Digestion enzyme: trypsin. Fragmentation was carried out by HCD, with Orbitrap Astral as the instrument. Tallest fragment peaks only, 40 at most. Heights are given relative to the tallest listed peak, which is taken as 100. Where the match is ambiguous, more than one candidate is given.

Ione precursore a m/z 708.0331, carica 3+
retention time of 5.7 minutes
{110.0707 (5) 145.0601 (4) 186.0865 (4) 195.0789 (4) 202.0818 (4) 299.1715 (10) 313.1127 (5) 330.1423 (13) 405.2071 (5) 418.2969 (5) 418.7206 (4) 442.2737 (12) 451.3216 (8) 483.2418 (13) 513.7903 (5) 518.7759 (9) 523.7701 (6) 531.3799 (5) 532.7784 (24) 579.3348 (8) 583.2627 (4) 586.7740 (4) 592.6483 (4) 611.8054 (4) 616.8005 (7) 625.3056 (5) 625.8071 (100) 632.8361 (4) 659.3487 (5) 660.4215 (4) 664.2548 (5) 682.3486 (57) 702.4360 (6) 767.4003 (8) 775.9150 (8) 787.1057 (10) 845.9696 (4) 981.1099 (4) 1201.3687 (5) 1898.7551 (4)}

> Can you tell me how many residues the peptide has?
17 residues in total.

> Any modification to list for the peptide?
Yes. Modification list: a TMTpro tag on the N-terminus.

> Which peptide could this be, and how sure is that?
(tmtpro)-HHQEEVGELLGQIQGSG [99%]

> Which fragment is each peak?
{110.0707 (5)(immonium H) 145.0601 (4)(y2-H2O) 186.0865 (4)(int(GQ)) 195.0789 (4)(unknown) 202.0818 (4)(y3-H2O) 299.1715 (10)(int(LGQ)) 313.1127 (5)(unknown) 330.1423 (13)(y4-H2O) 405.2071 (5)(unknown) 418.2969 (5)(unknown) 418.7206 (4)(b4++) 442.2737 (12)(b1) 451.3216 (8)(unknown) 483.2418 (13)(b5++) 513.7903 (5)(unknown) 518.7759 (9)(unknown) 523.7701 (6)(b6-H2O++) 531.3799 (5)(unknown) 532.7784 (24)(b6++) 579.3348 (8)(b2) 583.2627 (4)(unknown) 586.7740 (4)(unknown) 592.6483 (4)(unknown) 611.8054 (4)(unknown) 616.8005 (7)(b8-H2O++) 625.3056 (5)(unknown) 625.8071 (100)(b8++) 632.8361 (4)(unknown) 659.3487 (5)(unknown) 660.4215 (4)(unknown) 664.2548 (5)(unknown) 682.3486 (57)(b9++) 702.4360 (6)(unknown) 767.4003 (8)(b11++) 775.9150 (8)(unknown) 787.1057 (10)(unknown) 845.9696 (4)(unknown) 981.1099 (4)(unknown) 1201.3687 (5)(unknown) 1898.7551 (4)(unknown)}

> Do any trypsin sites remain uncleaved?
No site was missed.

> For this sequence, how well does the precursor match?
With a calculated m/z of 708.0331, the error comes to 0.0 ppm.

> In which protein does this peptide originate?
Neurofilament heavy polypeptide (NEFH, P12036), residues 233 to 249.

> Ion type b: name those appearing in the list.
b1, b2, b4, b5, b6, b8, b9 and b11.